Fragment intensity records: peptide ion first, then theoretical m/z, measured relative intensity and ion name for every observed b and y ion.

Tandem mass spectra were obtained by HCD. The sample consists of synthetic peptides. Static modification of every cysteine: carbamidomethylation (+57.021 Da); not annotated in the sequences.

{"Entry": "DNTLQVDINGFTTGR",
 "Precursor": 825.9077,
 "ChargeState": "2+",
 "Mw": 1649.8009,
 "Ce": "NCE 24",
 "peak_list": {"175.119": [20, "y1"], "230.077": [150, "b2"], "232.140": [80, "y2"], "331.125": [500, "b3"], "333.188": [90, "y3"], "434.236": [190, "y4"], "444.209": [240, "b4"], "572.267": [170, "b5"], "581.304": [60, "y5"], "604.307": [70, "y11(2+)"], "638.326": [210, "y6"], "660.849": [50, "y12(2+)"], "671.336": [180, "b6"], "711.373": [40, "y13(2+)"], "752.369": [430, "y7"], "786.363": [60, "b7"], "865.453": [220, "y8"], "899.447": [40, "b8"], "980.480": [999, "y9"], "1013.490": [20, "b9"], "1070.511": [20, "b10"], "1079.548": [849, "y10"], "1207.607": [869, "y11"], "1217.580": [30, "b11"], "1320.691": [150, "y12"], "1421.738": [20, "y13"]}}

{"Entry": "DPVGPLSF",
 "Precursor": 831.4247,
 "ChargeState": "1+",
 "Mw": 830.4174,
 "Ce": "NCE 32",
 "peak_list": {"166.086": [190, "y1"], "213.087": [392, "b2"], "253.118": [557, "y2"], "312.155": [367, "b3"], "369.177": [569, "b4"], "463.255": [999, "y4"], "466.230": [177, "b5"], "520.277": [923, "y5"], "579.314": [645, "b6"], "666.346": [417, "b7"], "716.398": [190, "y7"]}}

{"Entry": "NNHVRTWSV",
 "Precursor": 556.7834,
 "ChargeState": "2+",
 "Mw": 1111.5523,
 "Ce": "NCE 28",
 "peak_list": {"118.086": [80, "y1"], "205.118": [260, "y2"], "229.093": [170, "b2"], "311.164": [20, "b5(2+)"], "361.688": [110, "b6(2+)"], "366.152": [350, "b3"], "391.198": [30, "y3"], "442.741": [999, "y7(2+)"], "454.728": [310, "b7(2+)"], "465.220": [150, "b4"], "492.245": [20, "y4"], "498.244": [470, "b8(2+)"], "499.762": [320, "y8(2+)"], "621.322": [110, "b5"], "648.346": [609, "y5"], "722.369": [150, "b6"], "747.415": [839, "y6"], "884.474": [649, "y7"], "908.449": [170, "b7"], "995.481": [60, "b8"], "998.517": [20, "y8"]}}

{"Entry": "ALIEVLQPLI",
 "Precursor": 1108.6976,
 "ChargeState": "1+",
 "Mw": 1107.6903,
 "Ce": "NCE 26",
 "peak_list": {"185.128": [30, "b2"], "245.186": [70, "y2"], "298.213": [120, "b3"], "342.239": [270, "y3"], "427.255": [380, "b4"], "470.297": [180, "y4"], "526.324": [999, "b5"], "583.381": [80, "y5"], "639.408": [729, "b6"], "767.466": [569, "b7"], "864.519": [80, "b8"], "977.603": [80, "b9"]}}

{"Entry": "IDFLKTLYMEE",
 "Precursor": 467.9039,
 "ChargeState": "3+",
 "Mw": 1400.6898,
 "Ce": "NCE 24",
 "peak_list": {"148.060": [200, "y1"], "229.118": [70, "b2"], "513.762": [30, "y8(2+)"], "563.304": [50, "b9(2+)"], "587.297": [240, "y9(2+)"], "627.826": [470, "b10(2+)"], "644.810": [999, "y10(2+)"], "1026.518": [20, "y8"]}}

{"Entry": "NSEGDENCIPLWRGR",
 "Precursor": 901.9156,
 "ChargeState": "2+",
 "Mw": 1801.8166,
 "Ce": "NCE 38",
 "peak_list": {"175.119": [345, "y1"], "202.082": [236, "b2"], "232.140": [309, "y2"], "331.125": [109, "b3"], "388.242": [36, "y3"], "503.173": [54, "b5"], "529.290": [127, "y8(2+)"], "574.321": [54, "y4"], "586.311": [400, "y9(2+)"], "632.216": [36, "b6"], "650.833": [999, "y10(2+)"], "736.857": [309, "y12(2+)"], "746.259": [36, "b7"], "784.458": [545, "y6"], "801.378": [54, "y13(2+)"], "844.894": [109, "y14(2+)"], "897.542": [91, "y7"], "906.289": [36, "b8"], "1171.615": [36, "y9"]}}